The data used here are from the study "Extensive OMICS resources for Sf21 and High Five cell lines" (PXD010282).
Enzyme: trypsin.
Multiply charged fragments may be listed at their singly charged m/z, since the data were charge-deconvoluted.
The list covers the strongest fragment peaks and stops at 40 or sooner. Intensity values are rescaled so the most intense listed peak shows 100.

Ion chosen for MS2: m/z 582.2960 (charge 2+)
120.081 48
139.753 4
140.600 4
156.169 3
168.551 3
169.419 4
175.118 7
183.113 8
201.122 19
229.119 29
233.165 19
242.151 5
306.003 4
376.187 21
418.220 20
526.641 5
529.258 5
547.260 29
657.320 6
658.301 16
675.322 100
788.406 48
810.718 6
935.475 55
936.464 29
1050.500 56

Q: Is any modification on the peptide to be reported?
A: No reportable modification.

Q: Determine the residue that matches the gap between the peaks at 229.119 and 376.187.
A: For a gap of 147.068, the match is phenylalanine (F), with residue mass 147.068.

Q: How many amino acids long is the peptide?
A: Residues: 9.

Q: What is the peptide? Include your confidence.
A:
1) LDFLQEGWR: 0.99

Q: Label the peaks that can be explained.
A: F immonium (120.081) | y1 (175.118) | a2 (201.122) | b2 (229.119) | internal LQ (242.151) | b3 (376.187) | y3 (418.220) | y4-H2O (529.258) | y4 (547.260) | y5-NH3 (658.301) | y5 (675.322) | y6 (788.406) | y7 (935.475) | y8 (1050.500)

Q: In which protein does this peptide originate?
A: Presequence protease, mitochondrial (SFRICE_041661, A0A2H1W6R8, Spodoptera frugiperda), residues 172 to 180; the same sequence is also encoded elsewhere (other genes: 3).

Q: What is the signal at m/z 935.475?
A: The identity of the m/z 935.475 peak is y7: the last 7 residues (FLQEGWR), charge 1+.

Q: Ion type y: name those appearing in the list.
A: y1, y3, y4, y5, y6, y7 and y8.

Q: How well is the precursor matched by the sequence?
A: Calc. m/z 582.2958, error +0.3 ppm.